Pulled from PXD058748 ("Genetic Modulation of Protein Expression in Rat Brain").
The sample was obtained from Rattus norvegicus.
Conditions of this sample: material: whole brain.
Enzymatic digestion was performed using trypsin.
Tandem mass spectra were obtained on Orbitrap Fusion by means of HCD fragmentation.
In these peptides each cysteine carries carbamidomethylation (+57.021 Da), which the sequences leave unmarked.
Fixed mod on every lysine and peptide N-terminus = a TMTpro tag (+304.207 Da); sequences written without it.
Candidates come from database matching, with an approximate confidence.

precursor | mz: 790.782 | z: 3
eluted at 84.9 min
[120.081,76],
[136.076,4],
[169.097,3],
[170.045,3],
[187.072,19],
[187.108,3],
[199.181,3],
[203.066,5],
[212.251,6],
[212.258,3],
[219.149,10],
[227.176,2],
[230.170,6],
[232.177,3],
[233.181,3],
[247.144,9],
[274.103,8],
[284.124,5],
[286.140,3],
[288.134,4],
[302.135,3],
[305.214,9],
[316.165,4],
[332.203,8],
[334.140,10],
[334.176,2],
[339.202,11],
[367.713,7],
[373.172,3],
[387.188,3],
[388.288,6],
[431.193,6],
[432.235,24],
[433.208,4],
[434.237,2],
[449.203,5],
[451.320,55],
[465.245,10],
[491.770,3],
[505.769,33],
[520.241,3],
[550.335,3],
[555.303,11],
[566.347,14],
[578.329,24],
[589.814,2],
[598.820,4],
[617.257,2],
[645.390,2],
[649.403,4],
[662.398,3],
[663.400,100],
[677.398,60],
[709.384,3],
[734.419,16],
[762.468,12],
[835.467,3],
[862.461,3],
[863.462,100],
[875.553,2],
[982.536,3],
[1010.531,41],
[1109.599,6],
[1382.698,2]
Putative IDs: {"CLVGEFVSDALLVPDK": "high"}
Intensity explained: 81%; Bonds covered: 13 of 15; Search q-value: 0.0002; Source protein: Amyloid-beta precursor protein (App, P08592); Order not fixed by the main ion series: S8-A10
Ions assigned: 120.081 imm F | 169.097 int VS-H2O | 187.072 int GE | 187.108 int VS | 199.181 int LL-CO | 203.066 int SD | 219.149 int FV-CO | 227.176 int LL | 247.144 int FV | 274.103 int SDA | 284.124 int VSD-H2O | 286.140 int VGE | 302.135 int VSD | 305.214 intact tag | 316.165 int FVS-H2O | 332.203 y3++ | 334.140 int GEF | 334.176 int FVS | 373.172 int VSDA | 387.188 int SDAL | 433.208 int VGEF | 449.203 int FVSD | 451.320 y1 | 465.245 b1 | 550.335 a2 | 566.347 y2 | 578.329 b2 | 645.390 y3-H2O | 649.403 a3 | 663.400 y3 | 677.398 b3 | 734.419 b4 | 762.468 y4 | 835.467 a5 | 863.462 b5 | 875.553 y5 | 982.536 a6 | 1010.531 b6 | 1109.599 b7 | 1382.698 b10